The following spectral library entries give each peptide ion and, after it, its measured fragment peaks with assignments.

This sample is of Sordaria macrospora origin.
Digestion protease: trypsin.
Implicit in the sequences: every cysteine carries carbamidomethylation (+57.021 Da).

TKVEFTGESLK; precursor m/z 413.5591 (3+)
(86.0959 20%) immonium L/I|(102.0551 11%) immonium E|(120.0809 77%) immonium F|(129.0658 3%)
(129.1023 58%) y1-H2O|(130.0497 3%)|(130.0861 14%) y1-NH3|(136.0754 4%)
(141.0659 4%) int. TG-H2O|(147.1125 28%) y1|(159.0764 8%) int. TG|(173.1280 5%) int. SL-CO
(187.0712 10%) int. GE|(187.1437 19%)|(196.4873 4%)|(201.1230 12%) int. SL
(212.1394 4%) b2-H2O|(221.1277 3%)|(229.1182 12%) int. VE|(230.1494 13%) b2
(256.0922 8%) int. GES-H2O|(260.1971 13%) y2|(274.1030 12%) int. GES|(280.1623 4%)
(280.6572 4%)|(294.1810 4%)|(306.6756 14%)|(311.2081 8%) b3-H2O
(315.1698 6%)|(317.6736 5%) y6²⁺|(329.2168 5%) b3|(330.6887 7%)
(341.1804 11%)|(347.2283 27%) y3|(359.1943 7%)|(369.1756 6%)
(385.2026 7%)|(407.5536 5%) prec-H2O³⁺|(428.2588 4%)|(429.2707 3%)
(430.2640 2%) a4|(440.2498 6%) b4-H2O|(458.2605 25%) b4|(476.2728 13%) y4
(504.2805 3%) int. KVEF|(506.2587 2%)|(514.2901 4%)|(515.2881 14%)
(532.2744 6%)|(533.2921 100%) y5|(559.3154 4%)|(560.3015 2%) y10-H2O²⁺
(577.3328 6%) a5|(587.3145 8%) b5-H2O|(605.3302 12%) b5|(612.3451 23%)
(616.3267 4%) y6-H2O|(634.3389 36%) y6|(644.3298 3%)|(763.3958 10%) b7
(781.4042 7%) y7|(861.5198 7%)|(874.4275 2%) b8-H2O|(892.4404 7%) b8
Probability correct: 99%

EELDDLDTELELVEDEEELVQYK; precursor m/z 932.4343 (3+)
(213.0860 6%)|(213.1610 8%) int. LV|(215.1384 6%) int. EL-CO|(228.1339 6%) int. VQ
(229.1175 15%) int. LD|(231.0977 6%) a2|(241.0812 15%) b2-H2O|(243.1334 21%) int. EL
(245.0759 8%) int. ED|(259.0929 26%) b2|(292.1285 5%) int. QY|(292.1639 5%) y2-H2O
(310.1754 51%) y2|(342.2021 5%) int. ELV|(344.1441 33%) int. LDD|(354.1644 15%) b3-H2O
(356.1070 5%) int. EDE-H2O|(372.1773 8%) b3|(374.1180 14%) int. EDE|(388.1338 5%) int. EEE
(420.2242 36%) y3-H2O|(421.2084 36%) y3-NH3|(438.2338 63%) y3|(469.1922 10%) b4-H2O
(503.1597 8%) int. EDEE|(537.3044 60%) y4|(566.2034 4%)|(584.2175 28%) b5-H2O
(586.2708 6%)|(596.1750 5%)|(602.2310 9%) b5|(614.1979 5%)
(650.3843 29%) y5|(687.3264 5%)|(697.3021 18%) b6-H2O|(701.3143 5%)
(715.3073 8%) b6|(727.2720 8%)|(779.4235 15%) y6|(784.3444 5%)
(802.3362 5%)|(816.3604 7%)|(826.3547 5%)|(830.3354 6%) b7
(844.3401 7%)|(908.4730 10%) y7|(913.3676 13%) b8-H2O|(915.4144 5%)
(1024.3971 16%)|(1037.5083 10%) y8|(1042.4143 17%) b9-H2O|(1060.4269 42%) b9
(1152.5266 56%) y9|(1155.5051 9%) b10-H2O|(1173.5067 13%) b10|(1263.5575 14%) y10-H2O
(1281.5830 100%) y10|(1284.5564 7%) b11-H2O|(1285.5437 7%)|(1302.5400 46%) b11
(1380.6357 29%) y11|(1493.7366 7%) y12|(1494.6730 8%)|(2012.5883 8%)
Probability correct: 99%

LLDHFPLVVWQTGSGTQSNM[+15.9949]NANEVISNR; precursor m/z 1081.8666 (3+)
(230.1140 3%) int. QT|(286.1558 3%) int. VW|(289.1606 9%) y2|(298.1185 6%)
(310.2113 4%) int. PLV|(315.1459 9%) int. WQ|(359.1679 6%) y3-NH3|(376.1936 93%) y3
(400.1627 3%) int. DHF|(451.2657 3%) a4|(479.2629 8%) b4|(489.2776 65%) y4
(513.2458 4%) int. LDHF|(588.3463 35%) y5|(598.3357 16%) a5|(626.3306 49%) b5
(717.3895 18%) y6|(723.3945 6%)|(808.4512 6%)|(831.4316 35%) y7
(836.4708 20%) b7|(837.4635 7%)|(902.4653 25%) y8|(907.5331 6%)
(908.5508 3%)|(935.5349 64%) b8|(999.4791 2%) y9-NH3|(1006.6019 4%)
(1016.5146 41%) y9|(1034.6045 100%) b9|(1036.5956 4%)|(1099.5461 7%) y10-CH4SO
(1163.5530 12%) y10|(1164.5265 3%)|(1192.6812 3%) a10|(1213.5886 9%) y11-CH4SO
(1214.5723 4%)|(1220.6836 31%) b10|(1260.5657 3%) y11-NH3|(1277.5803 20%) y11
(1283.5778 3%)|(1300.6227 23%) y24-H2O²⁺|(1347.5831 5%) y12-NH3|(1348.7468 15%) b11
(1349.7310 15%)|(1364.6227 42%) y12|(1428.6652 5%)|(1431.7919 2%) b12-H2O
(1432.7557 5%) b12-NH3|(1449.7687 10%)|(1475.6479 3%) y13-NH3|(1492.6815 7%) y13
(1493.6625 3%)|(1507.7794 3%)|(1593.7831 6%)|(1650.7678 6%) y15
(1730.7748 3%)|(1731.8098 2%)|(1777.8076 2%)|(1794.8069 5%) y17
(1795.7869 5%)|(1878.8727 3%)|(1879.9489 3%)|(1894.8055 5%)
Probability correct: 99%

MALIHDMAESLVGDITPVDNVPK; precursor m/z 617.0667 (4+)
(169.1262 6%)|(171.1132 1%)|(173.1282 3%) int. SL-CO|(175.0898 6%) a2
(197.1288 4%) int. PV|(201.1229 11%) int. SL|(203.0843 6%) b2|(215.1392 4%) int. IT
(226.1555 3%) y2-H2O|(230.0774 1%) int. DN|(244.1652 17%) y2|(253.0934 1%) int. HD
(272.1245 10%) int. VGD|(301.8210 7%)|(312.1543 8%) int. PVD|(316.1679 3%) b3
(329.1443 4%) int. VDN|(330.1658 3%) int. ESL|(369.1755 1%)|(385.2165 2%)
(387.1867 7%) int. GDIT|(426.1981 15%) int. PVDN|(457.2807 5%) y4|(472.2430 1%)
(479.2614 1%) int. LIHD|(480.2440 2%)|(486.2542 4%)|(497.2715 12%)
(508.2413 4%)|(525.2665 30%) int. PVDNV|(566.3085 4%) b5|(572.3037 9%) y5
(598.3085 2%)|(626.3134 5%)|(671.3723 10%) y6|(681.3422 10%) b6
(697.2914 1%)|(751.3979 1%) y7-NH3|(752.3785 2%)|(768.4227 100%) y7
(810.3719 3%)|(812.3719 9%) b7|(869.4721 20%) y8|(879.4041 2%)
(881.4005 3%)|(883.4149 14%) b8|(897.4001 3%)|(950.4323 2%)
(968.4293 2%)|(982.5612 2%) y9|(994.4584 2%) b9-H2O|(1012.4611 15%) b9
(1063.5142 2%)|(1081.4811 43%) b10-H2O|(1099.4813 36%) b10|(1136.5879 1%) y11-H2O
(1154.5994 1%) y11|(1194.5708 13%) b11-H2O|(1195.5564 8%)|(1212.5645 9%) b11
(1311.6261 2%) b12|(1312.6499 2%)|(1460.6766 2%)|(1483.6738 7%) b14
Probability correct: 99%

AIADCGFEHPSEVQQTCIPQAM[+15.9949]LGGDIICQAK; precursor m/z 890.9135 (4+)
(246.1209 4%)|(256.1662 5%) b3|(257.1243 3%) int. QQ|(262.0856 3%) int. TC
(297.1550 25%) int. PQA|(340.1611 3%)|(346.2068 5%) y3|(371.1921 4%) b4
(444.1903 25%) int. PQAM[+15.9949]|(506.2387 28%) y4|(557.2754 6%) int. PQAM[+15.9949]L|(619.3222 21%) y5
(732.4059 14%) y6|(751.3644 3%)|(786.3419 10%)|(847.4343 5%) y7
(885.9015 4%) b16²⁺|(899.4127 3%)|(904.4551 29%) y8|(911.3867 3%)
(911.9025 4%)|(961.4769 100%) y9|(977.4345 4%)|(1001.4113 12%) b9
(1012.4900 4%)|(1022.9360 3%)|(1043.4279 3%)|(1074.5607 40%) y10
(1130.4197 4%)|(1157.5969 6%) y11-CH4SO|(1171.4910 4%)|(1221.5907 19%) y11
(1223.5745 3%) y22-NH3²⁺|(1228.6309 6%) y12-CH4SO|(1229.4967 7%)|(1286.5227 3%)
(1292.6365 11%) y12|(1293.6230 9%)|(1314.5457 5%) b12|(1315.5396 5%) b12+i
(1331.7030 5%)|(1357.5394 8%)|(1413.6022 29%) b13|(1415.5876 4%)
(1453.7433 22%) y14-CH4SO|(1455.7231 3%)|(1482.6957 5%)|(1485.5909 3%)
(1517.7474 81%) y14|(1519.7241 9%)|(1541.6538 15%) b14|(1542.6807 9%)
(1543.6320 4%)|(1586.6548 4%)|(1638.6544 4%)|(1669.7258 15%) b15
(1752.7629 14%) b16-H2O|(1771.7476 8%)|(1838.7906 7%)|(1858.7377 4%)
(1913.7786 7%) b17-NH3|(1930.7998 11%) b17|(2043.8788 8%) b18|(2155.8882 4%)
Probability correct: 99%